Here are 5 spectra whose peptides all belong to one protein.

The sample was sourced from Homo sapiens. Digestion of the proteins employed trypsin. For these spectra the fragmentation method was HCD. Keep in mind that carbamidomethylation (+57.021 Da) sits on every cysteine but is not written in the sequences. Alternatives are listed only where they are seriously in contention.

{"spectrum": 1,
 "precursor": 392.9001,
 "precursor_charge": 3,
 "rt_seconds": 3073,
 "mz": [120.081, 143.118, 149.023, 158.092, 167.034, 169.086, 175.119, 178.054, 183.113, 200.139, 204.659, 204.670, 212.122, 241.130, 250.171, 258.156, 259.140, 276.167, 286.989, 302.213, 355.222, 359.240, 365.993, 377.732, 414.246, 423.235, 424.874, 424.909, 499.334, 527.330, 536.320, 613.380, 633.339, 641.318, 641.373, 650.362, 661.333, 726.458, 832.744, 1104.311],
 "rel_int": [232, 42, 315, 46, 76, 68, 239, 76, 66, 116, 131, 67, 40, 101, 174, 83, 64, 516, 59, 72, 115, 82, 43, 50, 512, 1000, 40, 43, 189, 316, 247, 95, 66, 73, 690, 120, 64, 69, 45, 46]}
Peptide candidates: {"TRVGINIFTR": 0.99}
Interpreted peaks: 120.081 = imm F, 158.092 = y1-NH3, 175.119 = y1, 212.122 = y3^2, 241.130 = b2-NH3, 258.156 = b2, 259.140 = y2-NH3, 276.167 = y2, 377.732 = b7^2, 414.246 = b4, 423.235 = y3, 499.334 = a5, 527.330 = b5, 536.320 = y4, 613.380 = a6, 633.339 = y5-NH3, 641.373 = b6, 650.362 = y5

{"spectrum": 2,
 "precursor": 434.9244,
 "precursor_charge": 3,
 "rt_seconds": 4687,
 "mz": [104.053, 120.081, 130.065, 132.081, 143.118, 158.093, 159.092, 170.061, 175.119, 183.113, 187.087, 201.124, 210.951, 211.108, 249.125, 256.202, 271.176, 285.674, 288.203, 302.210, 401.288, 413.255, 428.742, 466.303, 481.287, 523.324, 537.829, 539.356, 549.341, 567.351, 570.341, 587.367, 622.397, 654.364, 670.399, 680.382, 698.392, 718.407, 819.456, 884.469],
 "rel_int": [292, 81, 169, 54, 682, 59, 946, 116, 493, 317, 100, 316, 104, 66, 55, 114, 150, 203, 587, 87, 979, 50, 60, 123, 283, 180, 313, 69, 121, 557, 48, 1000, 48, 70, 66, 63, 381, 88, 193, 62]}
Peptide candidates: {"EVLK[Methyl]TMWLLR": 0.90}
Interpreted peaks: 104.053 = imm M, 158.093 = y1-NH3, 159.092 = imm W, 175.119 = y1, 201.124 = a2, 211.108 = b2-H2O, 256.202 = internal LK[Methyl], 271.176 = y2-NH3, 285.674 = y4-NH3^2, 288.203 = y2, 401.288 = y3, 413.255 = internal WLL, 466.303 = b4-H2O, 481.287 = y7^2, 537.829 = y8^2, 567.351 = b5-H2O, 570.341 = y4-NH3, 587.367 = y4, 698.392 = b6-H2O, 718.407 = y5, 819.456 = y6, 884.469 = b7-H2O

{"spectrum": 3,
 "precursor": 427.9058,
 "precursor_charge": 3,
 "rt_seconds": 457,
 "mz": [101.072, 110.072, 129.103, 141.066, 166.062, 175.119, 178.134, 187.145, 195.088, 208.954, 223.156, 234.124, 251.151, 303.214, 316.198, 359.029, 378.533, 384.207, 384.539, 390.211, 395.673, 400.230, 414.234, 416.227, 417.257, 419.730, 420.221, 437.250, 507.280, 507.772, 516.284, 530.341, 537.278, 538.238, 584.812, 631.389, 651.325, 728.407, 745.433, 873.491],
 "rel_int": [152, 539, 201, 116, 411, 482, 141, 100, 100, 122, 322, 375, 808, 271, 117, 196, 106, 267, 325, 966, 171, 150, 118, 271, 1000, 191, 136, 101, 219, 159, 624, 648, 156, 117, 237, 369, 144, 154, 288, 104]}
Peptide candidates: {"LHGTQNTINKR": 0.99}
Interpreted peaks: 101.072 = imm Q, 110.072 = imm H, 175.119 = y1, 195.088 = internal HG, 223.156 = a2, 251.151 = b2, 303.214 = y2, 316.198 = y5^2, 390.211 = y10^3, 400.230 = y3-NH3, 417.257 = y3, 437.250 = y7^2, 507.280 = y9-H2O^2, 507.772 = y9-NH3^2, 516.284 = y9^2, 530.341 = y4, 537.278 = b5, 584.812 = y10^2, 631.389 = y5, 651.325 = b6, 728.407 = y6-NH3, 745.433 = y6, 873.491 = y7

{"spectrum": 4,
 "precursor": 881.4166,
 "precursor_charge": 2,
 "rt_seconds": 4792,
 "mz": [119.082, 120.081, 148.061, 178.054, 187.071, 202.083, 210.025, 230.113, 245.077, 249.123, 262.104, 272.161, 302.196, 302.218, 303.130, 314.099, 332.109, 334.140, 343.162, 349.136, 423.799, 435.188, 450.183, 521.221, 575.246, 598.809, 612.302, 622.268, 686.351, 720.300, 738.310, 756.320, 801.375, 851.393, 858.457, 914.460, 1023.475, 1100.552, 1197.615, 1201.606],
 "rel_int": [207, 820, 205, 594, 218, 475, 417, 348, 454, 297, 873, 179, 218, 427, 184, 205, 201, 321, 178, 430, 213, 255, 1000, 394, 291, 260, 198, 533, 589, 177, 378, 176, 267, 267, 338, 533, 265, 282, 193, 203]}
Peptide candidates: {"GEFTGTYITAVTATSNE": 0.99}
Interpreted peaks: 120.081 = imm F, 148.061 = y1, 187.071 = b2, 202.083 = internal SN, 245.077 = y2-NH3, 249.123 = internal FT, 262.104 = y2, 272.161 = internal TAV, 303.130 = internal TSN, 332.109 = y3-NH3, 334.140 = b3, 349.136 = y3, 435.188 = b4, 450.183 = y4, 521.221 = y5, 575.246 = b6-H2O, 622.268 = y6, 738.310 = b7-H2O, 756.320 = b7, 851.393 = b8-H2O, 1023.475 = b10-H2O

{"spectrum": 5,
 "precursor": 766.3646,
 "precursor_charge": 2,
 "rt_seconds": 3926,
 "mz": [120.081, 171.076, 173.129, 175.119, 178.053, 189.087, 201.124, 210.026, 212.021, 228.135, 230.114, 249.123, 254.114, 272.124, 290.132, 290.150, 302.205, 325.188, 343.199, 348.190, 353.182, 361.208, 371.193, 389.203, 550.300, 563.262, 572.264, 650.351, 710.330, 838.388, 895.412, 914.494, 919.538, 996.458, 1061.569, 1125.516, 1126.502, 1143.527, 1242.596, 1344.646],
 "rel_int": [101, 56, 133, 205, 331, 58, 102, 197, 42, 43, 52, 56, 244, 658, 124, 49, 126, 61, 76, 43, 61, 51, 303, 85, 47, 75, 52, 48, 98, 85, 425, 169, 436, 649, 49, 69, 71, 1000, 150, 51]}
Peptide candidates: {"STTVFTGQCFIDR": 0.99}
Interpreted peaks: 120.081 = imm F, 171.076 = b2-H2O, 173.129 = internal TV-CO, 175.119 = y1, 189.087 = b2, 201.124 = internal TV, 249.123 = internal FT, 272.124 = b3-H2O, 290.132 = b3, 290.150 = y2, 348.190 = internal TVF, 361.208 = a4, 371.193 = b4-H2O, 389.203 = b4, 550.300 = y4, 563.262 = y9-H2O^2, 572.264 = y9^2, 710.330 = y5, 838.388 = y6, 895.412 = y7, 996.458 = y8, 1125.516 = y9-H2O, 1126.502 = y9-NH3, 1143.527 = y9

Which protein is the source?
Avidin (AVD, P02701, Gallus gallus).

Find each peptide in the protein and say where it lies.
GEFTGTYITAVTATSNE (51-67), LHGTQNTINKR (73-83), STTVFTGQCFIDR (99-111), EVLKTMWLLR (115-124), TRVGINIFTR (137-146).

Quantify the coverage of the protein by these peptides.
61 of 152 residues; coverage 40%.